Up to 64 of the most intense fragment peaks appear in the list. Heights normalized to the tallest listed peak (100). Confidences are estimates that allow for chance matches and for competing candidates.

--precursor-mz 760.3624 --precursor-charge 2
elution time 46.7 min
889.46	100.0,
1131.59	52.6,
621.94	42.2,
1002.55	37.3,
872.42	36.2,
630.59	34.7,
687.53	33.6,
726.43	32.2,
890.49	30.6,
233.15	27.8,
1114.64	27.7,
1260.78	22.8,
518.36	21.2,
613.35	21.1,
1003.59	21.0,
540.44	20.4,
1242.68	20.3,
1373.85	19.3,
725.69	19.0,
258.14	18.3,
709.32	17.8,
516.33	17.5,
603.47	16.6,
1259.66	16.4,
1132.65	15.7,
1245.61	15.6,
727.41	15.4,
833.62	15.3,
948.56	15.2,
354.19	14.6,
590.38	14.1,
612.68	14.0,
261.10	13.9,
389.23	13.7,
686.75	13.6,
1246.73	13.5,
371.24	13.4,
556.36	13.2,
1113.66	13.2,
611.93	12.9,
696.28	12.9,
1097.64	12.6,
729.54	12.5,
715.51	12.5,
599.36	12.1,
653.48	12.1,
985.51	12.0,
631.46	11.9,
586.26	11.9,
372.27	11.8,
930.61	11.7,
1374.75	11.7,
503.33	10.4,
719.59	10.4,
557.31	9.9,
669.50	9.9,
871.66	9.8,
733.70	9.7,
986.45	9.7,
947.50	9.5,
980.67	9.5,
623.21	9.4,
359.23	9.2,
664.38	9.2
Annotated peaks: none
Peptide call: no reliable match
Observed mass: 1518.710 Da

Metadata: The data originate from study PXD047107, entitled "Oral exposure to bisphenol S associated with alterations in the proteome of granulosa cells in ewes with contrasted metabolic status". This one is from Ovis aries. Protease: trypsin. Acquisition was done on LTQ Orbitrap Velos. Fragment tolerance: 0.5 m/z.